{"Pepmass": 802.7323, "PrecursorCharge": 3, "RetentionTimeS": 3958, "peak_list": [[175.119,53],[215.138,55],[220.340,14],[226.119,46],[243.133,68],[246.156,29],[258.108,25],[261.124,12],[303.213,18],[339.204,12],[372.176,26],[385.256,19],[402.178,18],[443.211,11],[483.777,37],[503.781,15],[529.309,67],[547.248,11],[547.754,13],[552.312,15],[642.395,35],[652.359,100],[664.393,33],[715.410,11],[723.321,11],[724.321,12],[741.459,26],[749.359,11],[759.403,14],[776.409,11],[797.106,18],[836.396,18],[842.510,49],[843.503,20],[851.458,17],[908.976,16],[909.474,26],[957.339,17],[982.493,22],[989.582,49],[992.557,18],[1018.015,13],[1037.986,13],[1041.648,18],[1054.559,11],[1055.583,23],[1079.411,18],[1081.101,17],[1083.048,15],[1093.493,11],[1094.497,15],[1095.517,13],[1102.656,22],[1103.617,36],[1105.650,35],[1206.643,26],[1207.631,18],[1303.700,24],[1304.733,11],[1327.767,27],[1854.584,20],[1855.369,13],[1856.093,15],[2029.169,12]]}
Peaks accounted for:
243.133: b2
529.309: y4
215.138: a2
175.119: y1
842.510: y7
989.582: y8
226.119: int. PQ
642.395: y5
664.393: y11 2+
1327.767: y11
741.459: y6
372.176: b3
909.474: y16 2+ isotope
1102.656: y9
982.493: y17 2+
303.213: y2
1079.411: b10
851.458: y15 2+
908.976: y16 2+
1018.015: y18 2+
339.204: int. PQL
443.211: b4
Match: IEEAM(+15.99)DGSETPQLFTVLPEKR, probability 99%
Mass error: -1.4 ppm; Bonds covered: 14 of 20; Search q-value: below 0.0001; Source protein: Splicing factor 3B subunit 2 (SF3B2, Q13435); Species: Homo sapiens; Observed mass: 2405.175 Da; Order not shown by the fragments: I1-E2, G7-T10, P11-Q12, P18-E19

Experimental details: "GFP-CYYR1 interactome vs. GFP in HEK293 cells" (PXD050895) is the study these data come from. Taxon: Homo sapiens. Sample conditions: strain: HEK293; material: cell lysate; extract: GFP-Trap affinity pull-down. Proteolytic enzyme: trypsin. Instrument and fragmentation method: Q Exactive HF-X, HCD.